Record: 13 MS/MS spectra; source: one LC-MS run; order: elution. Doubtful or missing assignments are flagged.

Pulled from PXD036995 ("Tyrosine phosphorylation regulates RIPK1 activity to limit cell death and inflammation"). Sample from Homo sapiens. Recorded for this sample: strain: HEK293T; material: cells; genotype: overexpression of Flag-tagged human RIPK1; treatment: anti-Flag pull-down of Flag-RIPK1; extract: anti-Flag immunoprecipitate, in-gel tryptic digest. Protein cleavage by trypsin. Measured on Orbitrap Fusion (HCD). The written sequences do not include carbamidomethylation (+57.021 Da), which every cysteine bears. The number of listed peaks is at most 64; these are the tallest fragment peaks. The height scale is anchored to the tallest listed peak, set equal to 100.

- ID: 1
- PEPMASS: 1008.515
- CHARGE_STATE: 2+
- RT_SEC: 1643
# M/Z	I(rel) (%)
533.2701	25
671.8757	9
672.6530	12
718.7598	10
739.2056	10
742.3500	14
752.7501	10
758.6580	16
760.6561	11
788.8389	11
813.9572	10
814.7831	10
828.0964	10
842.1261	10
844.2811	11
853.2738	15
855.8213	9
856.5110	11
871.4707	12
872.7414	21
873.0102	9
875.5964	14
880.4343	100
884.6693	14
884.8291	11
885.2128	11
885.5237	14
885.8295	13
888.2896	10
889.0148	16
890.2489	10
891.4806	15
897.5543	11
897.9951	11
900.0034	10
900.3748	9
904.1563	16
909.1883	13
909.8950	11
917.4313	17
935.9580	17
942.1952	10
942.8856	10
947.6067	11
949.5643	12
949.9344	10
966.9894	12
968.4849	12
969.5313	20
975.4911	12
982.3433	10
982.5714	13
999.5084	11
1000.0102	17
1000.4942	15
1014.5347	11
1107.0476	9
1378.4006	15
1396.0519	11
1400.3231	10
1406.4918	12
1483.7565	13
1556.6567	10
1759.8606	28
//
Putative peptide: KQPGSSTSSSSHLAKPSSSR
How sure: about even
Observed mass: 2015.015 Da
Ion assignments: 533.2701 y5, 880.4343 y18^2, 935.9580 y19-17^2, 999.5084 precursor-18^2, 1000.0102 precursor-17^2, 1483.7565 b15, 1759.8606 y18

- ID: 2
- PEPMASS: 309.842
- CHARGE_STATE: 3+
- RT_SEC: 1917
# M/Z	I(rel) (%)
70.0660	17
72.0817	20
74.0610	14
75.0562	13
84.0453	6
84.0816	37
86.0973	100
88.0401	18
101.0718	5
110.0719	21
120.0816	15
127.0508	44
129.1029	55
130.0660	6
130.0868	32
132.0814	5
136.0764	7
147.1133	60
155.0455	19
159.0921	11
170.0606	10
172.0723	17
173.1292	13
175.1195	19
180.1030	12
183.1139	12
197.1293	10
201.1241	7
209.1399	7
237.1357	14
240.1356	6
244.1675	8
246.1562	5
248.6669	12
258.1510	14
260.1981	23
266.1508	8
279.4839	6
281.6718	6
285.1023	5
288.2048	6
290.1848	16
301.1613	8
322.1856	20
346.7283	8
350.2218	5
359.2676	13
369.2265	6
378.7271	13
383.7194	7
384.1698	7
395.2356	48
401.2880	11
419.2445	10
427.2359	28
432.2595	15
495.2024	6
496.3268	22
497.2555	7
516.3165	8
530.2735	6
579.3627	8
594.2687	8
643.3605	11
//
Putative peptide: GNLM[Oxidation]HVLK
How sure: almost certain
Formula: C40H70N12O11S
Bond coverage: 6 of 7
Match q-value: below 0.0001
Observed mass: 926.504 Da
Ion assignments: 72.0817 immonium V, 74.0610 y1^2, 84.0816 immonium K-17, 86.0973 immonium L/I, 110.0719 immonium H, 129.1029 y1-18, 130.0868 y1-17, 147.1133 y1, 155.0455 b2-17, 172.0723 b2, 209.1399 HV-28 internal, 237.1357 HV internal, 248.6669 y4^2, 260.1981 y2, 285.1023 M[Oxidation]H internal, 290.1848 y5-64^2, 322.1856 y5^2, 346.7283 y6-64^2, 350.2218 HVL internal, 359.2676 y3, 378.7271 y6^2, 384.1698 M[Oxidation]HV internal, 427.2359 y7-17^2, 496.3268 y4, 497.2555 LM[Oxidation]HV internal, 579.3627 y5-64, 643.3605 y5

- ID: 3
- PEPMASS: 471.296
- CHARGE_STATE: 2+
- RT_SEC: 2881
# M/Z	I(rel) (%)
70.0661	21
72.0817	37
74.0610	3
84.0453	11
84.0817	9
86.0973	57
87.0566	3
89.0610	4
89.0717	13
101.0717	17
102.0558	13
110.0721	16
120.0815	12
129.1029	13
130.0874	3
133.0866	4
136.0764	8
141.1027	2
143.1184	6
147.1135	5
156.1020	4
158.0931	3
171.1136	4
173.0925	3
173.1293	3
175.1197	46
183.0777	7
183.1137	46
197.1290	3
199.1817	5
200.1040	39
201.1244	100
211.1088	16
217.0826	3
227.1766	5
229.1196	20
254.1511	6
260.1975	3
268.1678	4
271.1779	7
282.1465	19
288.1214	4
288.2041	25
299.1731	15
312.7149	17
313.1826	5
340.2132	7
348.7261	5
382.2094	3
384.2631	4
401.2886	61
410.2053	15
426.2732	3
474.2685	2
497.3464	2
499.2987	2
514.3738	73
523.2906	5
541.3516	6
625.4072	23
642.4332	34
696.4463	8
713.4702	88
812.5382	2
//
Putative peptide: EVAQILIR
How sure: almost certain
Formula: C42H76N12O12
Bond coverage: 7 of 7
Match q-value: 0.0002
Observed mass: 940.577 Da
Ion assignments: 72.0817 immonium V, 84.0453 immonium E-18, 86.0973 immonium L/I, 101.0717 immonium Q, 102.0558 a1, 143.1184 VA-28 internal, 158.0931 y1-17, 171.1136 VA internal, 175.1197 y1, 199.1817 IL-28 internal, 200.1040 AQ internal, 201.1244 a2, 211.1088 b2-18, 227.1766 IL internal, 229.1196 b2, 271.1779 y2-17, 282.1465 b3-18, 288.2041 y2, 299.1731 VAQ internal, 348.7261 y6-17^2, 384.2631 y3-17, 401.2886 y3, 410.2053 b4-18, 426.2732 AQIL internal, 497.3464 y4-17, 514.3738 y4, 523.2906 b5-18, 625.4072 y5-17, 642.4332 y5, 696.4463 y6-17, 713.4702 y6, 812.5382 y7

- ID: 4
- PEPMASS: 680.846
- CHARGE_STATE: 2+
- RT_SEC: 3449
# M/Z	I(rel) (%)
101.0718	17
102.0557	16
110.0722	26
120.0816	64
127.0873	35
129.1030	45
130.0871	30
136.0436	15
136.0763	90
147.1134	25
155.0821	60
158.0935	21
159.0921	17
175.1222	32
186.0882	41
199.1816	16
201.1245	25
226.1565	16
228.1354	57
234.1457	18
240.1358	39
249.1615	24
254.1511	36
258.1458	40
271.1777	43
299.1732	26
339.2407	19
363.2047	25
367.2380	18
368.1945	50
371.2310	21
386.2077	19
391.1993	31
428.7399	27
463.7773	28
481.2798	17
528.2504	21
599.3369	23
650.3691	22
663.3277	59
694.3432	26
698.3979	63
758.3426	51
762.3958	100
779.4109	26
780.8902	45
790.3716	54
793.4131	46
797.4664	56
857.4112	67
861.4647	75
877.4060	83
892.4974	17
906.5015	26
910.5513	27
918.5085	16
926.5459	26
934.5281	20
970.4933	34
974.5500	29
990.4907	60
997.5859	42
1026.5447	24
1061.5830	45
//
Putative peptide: GGLYIVTEYM[Oxidation]AK
How sure: almost certain
Formula: C62H97N13O19S
Bond coverage: 6 of 11
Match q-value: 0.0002
Observed mass: 1359.677 Da
Ion assignments: 102.0557 immonium E, 129.1030 y1-18, 130.0871 y1-17, 136.0763 immonium Y, 147.1134 y1, 201.1245 y2-17, 228.1354 b3, 363.2047 a4, 391.1993 b4, 528.2504 y4, 694.3432 y6-64, 758.3426 y6, 793.4131 y7-64, 857.4112 y7, 906.5015 y8-64, 970.4933 y8
Probably mixed in: GSIIISPCVVCR/2 at m/z 680.86, with 258.1458 b3, 371.2310 b4, 790.3716 y6, 877.4060 y7, 990.4907 y8

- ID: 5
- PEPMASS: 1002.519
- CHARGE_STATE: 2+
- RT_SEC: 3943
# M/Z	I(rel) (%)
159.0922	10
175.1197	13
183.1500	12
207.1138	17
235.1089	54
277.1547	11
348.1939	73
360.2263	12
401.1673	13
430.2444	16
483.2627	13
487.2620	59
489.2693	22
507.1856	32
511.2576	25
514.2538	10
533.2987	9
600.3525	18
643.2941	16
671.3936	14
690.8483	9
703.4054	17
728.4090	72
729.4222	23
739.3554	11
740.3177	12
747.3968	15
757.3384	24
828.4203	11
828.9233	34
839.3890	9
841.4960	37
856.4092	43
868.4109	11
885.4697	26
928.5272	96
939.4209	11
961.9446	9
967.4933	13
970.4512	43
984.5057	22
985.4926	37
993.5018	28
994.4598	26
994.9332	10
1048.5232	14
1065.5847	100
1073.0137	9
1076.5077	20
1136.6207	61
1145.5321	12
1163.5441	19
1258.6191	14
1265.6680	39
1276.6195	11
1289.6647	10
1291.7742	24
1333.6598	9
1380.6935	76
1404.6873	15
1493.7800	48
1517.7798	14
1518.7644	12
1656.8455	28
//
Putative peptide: AYLYLDEAHSIGALGPTGR
How sure: almost certain
Formula: C90H138N24O28
Bond coverage: 15 of 18
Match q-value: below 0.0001
Observed mass: 2003.023 Da
Ion assignments: 175.1197 y1, 207.1138 a2, 235.1089 b2, 277.1547 YL internal, 348.1939 b3, 430.2444 y4, 483.2627 a4, 487.2620 y5, 511.2576 b4, 533.2987 y11^2, 600.3525 y6, 671.3936 y7, 690.8483 y14^2, 728.4090 y8, 747.3968 y15^2, 828.9233 y16^2, 841.4960 y9, 868.4109 b7, 885.4697 y17^2, 928.5272 y10, 993.5018 precursor-18^2, 1048.5232 a9, 1065.5847 y11, 1076.5077 b9, 1136.6207 y12, 1145.5321 b10-18, 1163.5441 b10, 1258.6191 b11-18, 1265.6680 y13, 1276.6195 b11, 1333.6598 b12, 1380.6935 y14, 1404.6873 b13, 1493.7800 y15, 1517.7798 b14, 1656.8455 y16

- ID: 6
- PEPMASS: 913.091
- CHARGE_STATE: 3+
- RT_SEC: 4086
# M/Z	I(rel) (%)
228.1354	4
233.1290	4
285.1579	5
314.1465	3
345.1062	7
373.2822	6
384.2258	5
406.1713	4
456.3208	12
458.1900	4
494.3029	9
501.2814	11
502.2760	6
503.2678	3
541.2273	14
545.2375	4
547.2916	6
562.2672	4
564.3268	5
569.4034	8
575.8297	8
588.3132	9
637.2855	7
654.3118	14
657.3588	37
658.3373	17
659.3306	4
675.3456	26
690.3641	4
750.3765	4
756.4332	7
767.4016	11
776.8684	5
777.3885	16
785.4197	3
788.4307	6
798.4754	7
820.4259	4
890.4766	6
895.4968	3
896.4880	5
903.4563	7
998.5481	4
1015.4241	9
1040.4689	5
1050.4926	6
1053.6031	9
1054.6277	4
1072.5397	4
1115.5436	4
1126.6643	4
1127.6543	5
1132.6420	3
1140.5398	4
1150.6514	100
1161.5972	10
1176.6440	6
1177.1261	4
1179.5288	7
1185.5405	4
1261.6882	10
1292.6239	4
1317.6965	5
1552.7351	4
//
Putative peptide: GIPVETDSEEQPYLEM[Oxidation]DLSSPQTR
How sure: highly likely
Formula: C115H181N29O46S
Bond coverage: 9 of 23
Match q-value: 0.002
Observed mass: 2736.251 Da
Ion assignments: 501.2814 y4, 588.3132 y5, 675.3456 y6, 776.8684 y13^2, 788.4307 y7, 903.4563 y8, 1050.4926 y9, 1115.5436 y10-64, 1179.5288 y10, 1185.5405 b11, 1292.6239 y11, 1552.7351 y13

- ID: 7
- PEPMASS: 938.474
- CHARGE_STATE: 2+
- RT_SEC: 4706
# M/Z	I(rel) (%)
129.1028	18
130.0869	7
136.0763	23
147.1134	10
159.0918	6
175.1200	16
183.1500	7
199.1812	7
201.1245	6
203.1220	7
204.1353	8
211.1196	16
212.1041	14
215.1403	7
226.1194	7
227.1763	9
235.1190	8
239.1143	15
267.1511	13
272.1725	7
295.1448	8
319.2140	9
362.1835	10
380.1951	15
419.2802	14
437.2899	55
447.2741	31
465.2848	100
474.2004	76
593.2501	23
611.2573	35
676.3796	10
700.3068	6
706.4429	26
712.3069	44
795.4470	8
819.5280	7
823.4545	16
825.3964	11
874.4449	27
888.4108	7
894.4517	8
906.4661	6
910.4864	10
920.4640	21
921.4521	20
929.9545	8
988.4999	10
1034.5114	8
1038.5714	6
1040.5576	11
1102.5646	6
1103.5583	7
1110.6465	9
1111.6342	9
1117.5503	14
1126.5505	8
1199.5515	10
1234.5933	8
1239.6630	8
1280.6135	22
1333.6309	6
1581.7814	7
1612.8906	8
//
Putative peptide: FFSTLYENCFHILGK
How sure: highly likely
Formula: C89H126N20O23S
Bond coverage: 6 of 14
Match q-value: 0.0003
Observed mass: 1874.933 Da
Ion assignments: 129.1028 y1-18, 130.0869 y1-17, 136.0763 immonium Y, 147.1134 y1, 204.1353 y2, 267.1511 a2, 295.1448 b2, 888.4108 b7, 929.9545 precursor-17^2, 988.4999 y8, 1117.5503 y9, 1280.6135 y10, 1581.7814 y13

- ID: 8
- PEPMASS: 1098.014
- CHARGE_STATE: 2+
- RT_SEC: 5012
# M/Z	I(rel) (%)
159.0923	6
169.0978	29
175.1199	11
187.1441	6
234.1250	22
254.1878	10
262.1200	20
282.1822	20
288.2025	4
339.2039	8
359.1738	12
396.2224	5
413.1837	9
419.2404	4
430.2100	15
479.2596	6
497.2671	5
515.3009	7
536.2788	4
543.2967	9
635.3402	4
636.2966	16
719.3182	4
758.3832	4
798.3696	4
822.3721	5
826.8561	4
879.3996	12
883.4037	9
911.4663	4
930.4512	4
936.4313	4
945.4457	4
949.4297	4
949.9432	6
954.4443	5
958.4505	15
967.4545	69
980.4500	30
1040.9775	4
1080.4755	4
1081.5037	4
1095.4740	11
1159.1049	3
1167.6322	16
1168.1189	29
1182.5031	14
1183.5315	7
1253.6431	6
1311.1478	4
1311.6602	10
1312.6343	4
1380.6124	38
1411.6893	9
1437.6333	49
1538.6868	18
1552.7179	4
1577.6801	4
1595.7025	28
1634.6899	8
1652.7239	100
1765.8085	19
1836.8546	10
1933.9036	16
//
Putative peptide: NFPAIGGTGPTSDTGWGCMLR
How sure: almost certain
Formula: C94H143N27O30S2
Bond coverage: 18 of 20
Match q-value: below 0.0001
Observed mass: 2194.013 Da
Ion assignments: 159.0923 immonium W, 169.0978 PA internal, 175.1199 y1, 234.1250 a2, 262.1200 b2, 282.1822 PAI internal, 288.2025 y2, 339.2039 PAIG internal, 359.1738 b3, 413.1837 b4-17, 419.2404 y3, 430.2100 b4, 515.3009 a5, 543.2967 b5, 636.2966 y5, 719.3182 y13^2, 758.3832 b8, 822.3721 y6, 826.8561 y16^2, 879.3996 y7, 883.4037 y17^2, 958.4505 y19-18^2, 967.4545 y19^2, 980.4500 y8, 1040.9775 y20^2, 1095.4740 y9, 1182.5031 y10, 1380.6124 y12, 1437.6333 y13, 1538.6868 y14, 1577.6801 y15-18, 1595.7025 y15, 1634.6899 y16-18, 1652.7239 y16, 1765.8085 y17, 1836.8546 y18, 1933.9036 y19

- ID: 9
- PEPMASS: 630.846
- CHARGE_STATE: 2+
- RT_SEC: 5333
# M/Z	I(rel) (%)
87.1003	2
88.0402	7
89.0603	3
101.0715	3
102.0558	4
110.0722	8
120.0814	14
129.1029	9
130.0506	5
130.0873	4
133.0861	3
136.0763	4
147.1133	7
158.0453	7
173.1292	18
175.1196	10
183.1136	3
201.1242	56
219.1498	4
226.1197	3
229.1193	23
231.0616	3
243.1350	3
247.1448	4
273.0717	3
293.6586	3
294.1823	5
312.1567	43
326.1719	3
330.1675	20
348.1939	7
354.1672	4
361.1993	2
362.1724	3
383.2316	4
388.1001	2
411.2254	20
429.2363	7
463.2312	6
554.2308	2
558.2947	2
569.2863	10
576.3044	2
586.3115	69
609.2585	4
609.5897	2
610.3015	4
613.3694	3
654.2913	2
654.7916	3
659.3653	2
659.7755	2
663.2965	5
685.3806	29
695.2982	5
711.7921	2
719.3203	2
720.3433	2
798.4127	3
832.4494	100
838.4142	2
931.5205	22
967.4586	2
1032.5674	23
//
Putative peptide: DITVFVPQWR
How sure: almost certain
Formula: C60H89N15O15
Bond coverage: 7 of 9
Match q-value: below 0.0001
Observed mass: 1259.677 Da
Ion assignments: 88.0402 a1, 101.0715 immonium Q, 120.0814 immonium F, 175.1196 y1, 201.1242 a2, 219.1498 VF-28 internal, 226.1197 PQ internal, 229.1193 b2, 247.1448 VF internal, 312.1567 b3-18, 330.1675 b3, 348.1939 TVF internal, 361.1993 y2, 411.2254 b4-18, 429.2363 b4, 558.2947 b5-18, 569.2863 y4-17, 576.3044 b5, 586.3115 y4, 685.3806 y5, 832.4494 y6, 931.5205 y7, 1032.5674 y8

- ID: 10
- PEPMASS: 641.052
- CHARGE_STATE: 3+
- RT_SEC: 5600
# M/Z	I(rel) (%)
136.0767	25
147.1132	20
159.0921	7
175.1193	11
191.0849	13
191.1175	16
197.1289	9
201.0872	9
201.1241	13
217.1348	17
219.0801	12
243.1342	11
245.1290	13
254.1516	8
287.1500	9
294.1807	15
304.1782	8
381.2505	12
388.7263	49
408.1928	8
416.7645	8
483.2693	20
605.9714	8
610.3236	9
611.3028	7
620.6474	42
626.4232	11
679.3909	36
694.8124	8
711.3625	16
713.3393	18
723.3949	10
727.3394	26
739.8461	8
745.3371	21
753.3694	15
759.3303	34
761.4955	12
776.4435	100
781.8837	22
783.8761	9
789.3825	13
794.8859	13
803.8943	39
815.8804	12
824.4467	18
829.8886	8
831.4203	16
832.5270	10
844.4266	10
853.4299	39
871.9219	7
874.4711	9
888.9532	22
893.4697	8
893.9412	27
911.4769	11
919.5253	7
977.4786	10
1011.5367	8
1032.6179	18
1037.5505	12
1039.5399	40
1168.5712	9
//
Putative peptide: LPVLPVAAAAELPPVPGGPR
How sure: highly likely
Formula: C90H149N23O23
Bond coverage: 7 of 19
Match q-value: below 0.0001
Observed mass: 1920.134 Da
Ion assignments: 175.1193 y1, 254.1516 VPG internal, 294.1807 PPV internal, 381.2505 LPVA internal, 388.7263 y8^2, 483.2693 y5, 679.3909 y7, 761.4955 b8, 776.4435 y8, 832.5270 b9, 1032.6179 b11

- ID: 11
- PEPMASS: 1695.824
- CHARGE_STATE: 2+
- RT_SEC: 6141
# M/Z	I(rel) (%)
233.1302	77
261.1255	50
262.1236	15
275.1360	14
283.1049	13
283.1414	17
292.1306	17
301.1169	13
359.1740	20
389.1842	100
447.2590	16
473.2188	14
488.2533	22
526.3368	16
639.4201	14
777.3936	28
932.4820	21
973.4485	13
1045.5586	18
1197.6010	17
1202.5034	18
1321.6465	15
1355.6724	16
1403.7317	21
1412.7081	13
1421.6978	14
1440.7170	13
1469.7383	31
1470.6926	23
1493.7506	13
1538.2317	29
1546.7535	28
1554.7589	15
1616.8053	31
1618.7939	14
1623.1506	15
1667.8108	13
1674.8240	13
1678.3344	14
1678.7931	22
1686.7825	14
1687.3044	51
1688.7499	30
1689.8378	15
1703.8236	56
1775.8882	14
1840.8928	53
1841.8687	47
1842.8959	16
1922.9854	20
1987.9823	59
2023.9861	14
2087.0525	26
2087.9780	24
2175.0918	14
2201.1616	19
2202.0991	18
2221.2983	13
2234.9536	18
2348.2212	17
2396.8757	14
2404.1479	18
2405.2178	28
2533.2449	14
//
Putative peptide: LADQCTGLQGFLVFHSFGGGTGSGFTSLLMER
How sure: about even
Observed mass: 3389.633 Da
Ion assignments: 262.1236 FGG internal, 292.1306 SFG internal, 1197.6010 y11, 1355.6724 y13, 1403.7317 b13, 1412.7081 y14, 1469.7383 b29-18^2, 1616.8053 y16, 1686.7825 precursor-18^2, 1687.3044 precursor-17^2, 1703.8236 y17, 1840.8928 y18, 1987.9823 y19, 2087.0525 y20, 2404.1479 y23

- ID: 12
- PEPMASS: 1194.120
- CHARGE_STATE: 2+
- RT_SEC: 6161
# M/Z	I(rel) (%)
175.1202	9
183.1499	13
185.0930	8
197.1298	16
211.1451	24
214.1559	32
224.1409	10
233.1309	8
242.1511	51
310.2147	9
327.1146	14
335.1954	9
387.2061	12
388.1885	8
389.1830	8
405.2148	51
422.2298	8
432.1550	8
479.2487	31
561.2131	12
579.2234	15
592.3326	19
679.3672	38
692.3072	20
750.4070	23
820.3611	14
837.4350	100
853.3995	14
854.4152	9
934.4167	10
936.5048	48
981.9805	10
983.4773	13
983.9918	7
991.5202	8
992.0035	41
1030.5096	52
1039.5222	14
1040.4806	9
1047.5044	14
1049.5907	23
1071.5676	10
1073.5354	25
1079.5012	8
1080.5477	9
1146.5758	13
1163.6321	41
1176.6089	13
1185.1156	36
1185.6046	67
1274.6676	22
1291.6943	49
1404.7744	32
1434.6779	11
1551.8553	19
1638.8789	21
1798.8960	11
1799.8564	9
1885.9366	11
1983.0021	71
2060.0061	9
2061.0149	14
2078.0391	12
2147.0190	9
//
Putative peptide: QLYPSCSFIQNLVSASLGSTSK
How sure: highly likely
Formula: C104H167N27O35S
Bond coverage: 18 of 21
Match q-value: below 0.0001
Observed mass: 2386.225 Da
Ion assignments: 185.0930 PS internal, 214.1559 a2, 224.1409 b2-18, 242.1511 b2, 335.1954 y3, 387.2061 b3-18, 388.1885 b3-17, 405.2148 b3, 422.2298 y4, 432.1550 PSCS internal, 479.2487 y5, 579.2234 PSCSF internal, 592.3326 y6, 679.3672 y7, 692.3072 PSCSFI internal, 750.4070 y8, 837.4350 y9, 936.5048 y10, 983.4773 y19-17^2, 992.0035 y19^2, 1049.5907 y11, 1073.5354 y20^2, 1079.5012 b9-17, 1163.6321 y12, 1185.6046 precursor-17^2, 1274.6676 y13-17, 1291.6943 y13, 1404.7744 y14, 1434.6779 b12-17, 1551.8553 y15, 1638.8789 y16, 1798.8960 y17, 1885.9366 y18, 1983.0021 y19

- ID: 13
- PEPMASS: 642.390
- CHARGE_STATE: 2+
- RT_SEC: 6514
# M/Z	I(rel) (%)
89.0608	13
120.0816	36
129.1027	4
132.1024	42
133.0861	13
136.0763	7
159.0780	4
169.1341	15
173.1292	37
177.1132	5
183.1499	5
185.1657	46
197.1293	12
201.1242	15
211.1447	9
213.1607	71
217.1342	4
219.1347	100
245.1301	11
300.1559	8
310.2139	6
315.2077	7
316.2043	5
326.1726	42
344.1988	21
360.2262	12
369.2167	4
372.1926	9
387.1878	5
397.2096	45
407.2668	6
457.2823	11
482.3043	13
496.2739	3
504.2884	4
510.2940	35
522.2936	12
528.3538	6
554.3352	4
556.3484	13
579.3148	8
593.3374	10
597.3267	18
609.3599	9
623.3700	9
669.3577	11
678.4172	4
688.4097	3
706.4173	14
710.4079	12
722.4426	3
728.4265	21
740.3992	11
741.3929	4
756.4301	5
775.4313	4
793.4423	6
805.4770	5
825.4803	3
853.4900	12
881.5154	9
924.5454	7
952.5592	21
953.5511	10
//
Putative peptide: LVFPVPLDALSL
How sure: almost certain
Formula: C63H102N12O16
Bond coverage: 8 of 11
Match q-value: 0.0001
Observed mass: 1282.765 Da
Ion assignments: 120.0816 immonium F, 132.1024 y1, 169.1341 PV-28 internal, 183.1499 PL-28 internal, 185.1657 a2, 197.1293 PV internal, 201.1242 y2-18, 211.1447 PL internal, 213.1607 b2, 217.1342 FP-28 internal, 219.1347 y2, 245.1301 FP internal, 300.1559 LDA internal, 310.2139 VPL internal, 326.1726 PLD internal, 344.1988 VFP internal, 360.2262 b3, 387.1878 DALS internal, 397.2096 PLDA internal, 407.2668 PVPL internal, 457.2823 b4, 510.2940 PLDAL internal, 522.2936 PVPLD internal, 528.3538 a5, 556.3484 b5, 597.3267 PLDALS internal, 710.4079 y7-18, 728.4265 y7, 881.5154 b8, 924.5454 y9, 952.5592 b9